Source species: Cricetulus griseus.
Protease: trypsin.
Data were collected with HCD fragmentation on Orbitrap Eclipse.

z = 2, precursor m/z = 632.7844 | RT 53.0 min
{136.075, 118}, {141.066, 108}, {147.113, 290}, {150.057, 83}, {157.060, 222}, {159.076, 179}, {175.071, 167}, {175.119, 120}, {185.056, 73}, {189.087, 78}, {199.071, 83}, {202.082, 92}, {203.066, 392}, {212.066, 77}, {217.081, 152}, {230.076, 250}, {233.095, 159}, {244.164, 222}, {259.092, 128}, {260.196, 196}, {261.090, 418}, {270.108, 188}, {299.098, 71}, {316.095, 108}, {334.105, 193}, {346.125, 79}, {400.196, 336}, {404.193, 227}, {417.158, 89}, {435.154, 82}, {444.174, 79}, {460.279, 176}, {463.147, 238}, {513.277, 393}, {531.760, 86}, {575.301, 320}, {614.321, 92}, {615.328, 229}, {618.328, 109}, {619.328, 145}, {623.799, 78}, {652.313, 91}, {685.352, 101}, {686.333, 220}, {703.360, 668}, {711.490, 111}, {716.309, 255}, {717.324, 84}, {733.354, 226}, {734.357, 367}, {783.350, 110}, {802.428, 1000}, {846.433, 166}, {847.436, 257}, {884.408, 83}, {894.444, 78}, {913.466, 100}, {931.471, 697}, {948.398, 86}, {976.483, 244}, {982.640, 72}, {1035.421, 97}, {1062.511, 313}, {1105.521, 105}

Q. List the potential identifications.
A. SDMEVQDAELK
Posterior probability: 90%
Other possibilities: none found

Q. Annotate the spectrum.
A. 147.113 y1+; 175.071 a2+; 185.056 b2-H2O+; 203.066 b2+; 233.095 internal-ME-CO; 260.196 y2+; 261.090 internal-ME; 316.095 b3-H2O+; 334.105 b3+; 435.154 a4+; 444.174 internal-QDAE; 460.279 y4+; 463.147 b4+; 531.760 y9++; 575.301 y5+; 685.352 y6-H2O+; 686.333 y6-NH3+; 703.360 y6+; 802.428 y7+; 913.466 y8-H2O+; 931.471 y8+; 1062.511 y9+